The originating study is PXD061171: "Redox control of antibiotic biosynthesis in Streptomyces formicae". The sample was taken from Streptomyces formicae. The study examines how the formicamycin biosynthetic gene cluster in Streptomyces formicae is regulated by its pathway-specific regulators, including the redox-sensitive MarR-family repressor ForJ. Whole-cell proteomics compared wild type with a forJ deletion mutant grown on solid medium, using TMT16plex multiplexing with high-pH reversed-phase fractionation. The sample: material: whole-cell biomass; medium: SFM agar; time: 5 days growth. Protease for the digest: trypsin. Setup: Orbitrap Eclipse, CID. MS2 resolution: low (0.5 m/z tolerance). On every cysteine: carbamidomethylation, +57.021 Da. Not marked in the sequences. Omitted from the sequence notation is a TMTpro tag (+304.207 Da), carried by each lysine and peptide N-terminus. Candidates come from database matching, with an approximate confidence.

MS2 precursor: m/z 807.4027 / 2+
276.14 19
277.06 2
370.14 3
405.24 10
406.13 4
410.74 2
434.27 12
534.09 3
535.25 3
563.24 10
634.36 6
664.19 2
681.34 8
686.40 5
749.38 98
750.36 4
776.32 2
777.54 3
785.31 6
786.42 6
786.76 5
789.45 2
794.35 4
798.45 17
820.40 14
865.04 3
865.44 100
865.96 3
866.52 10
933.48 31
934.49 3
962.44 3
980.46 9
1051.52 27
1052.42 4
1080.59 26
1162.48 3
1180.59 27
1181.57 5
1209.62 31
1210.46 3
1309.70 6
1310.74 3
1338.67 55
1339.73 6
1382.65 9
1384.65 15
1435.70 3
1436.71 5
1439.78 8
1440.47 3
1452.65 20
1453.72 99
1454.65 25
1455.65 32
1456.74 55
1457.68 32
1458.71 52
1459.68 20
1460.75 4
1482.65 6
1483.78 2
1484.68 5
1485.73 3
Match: EEADALFEETR - 99%
Modifications: only the fixed ones
Calculated monoisotopic mass: 1612.7905 Da
Mass error: +0.2 ppm
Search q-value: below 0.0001
Peaks accounted for: y(2) (276.14), y(3) (405.24), b(1) (434.27), a(2) (535.25), b(2) (563.24), b(3) (634.36), y(5) (681.34), b(4) (749.38), b(4) 13C (750.36), y(6)-18 (776.32), y(6) (794.35), p-18(2+) (798.45), b(5) (820.40), y(7) (865.44), b(6) (933.48), b(6) 13C (934.49), y(8)-18 (962.44), y(8) (980.46), y(9) (1051.52), y(9) 13C (1052.42), b(7) (1080.59), y(10)-18 (1162.48), y(10) (1180.59), b(8) (1209.62), b(8) 13C (1210.46), b(9) (1338.67), b(9) 13C (1339.73), b(10) (1439.78)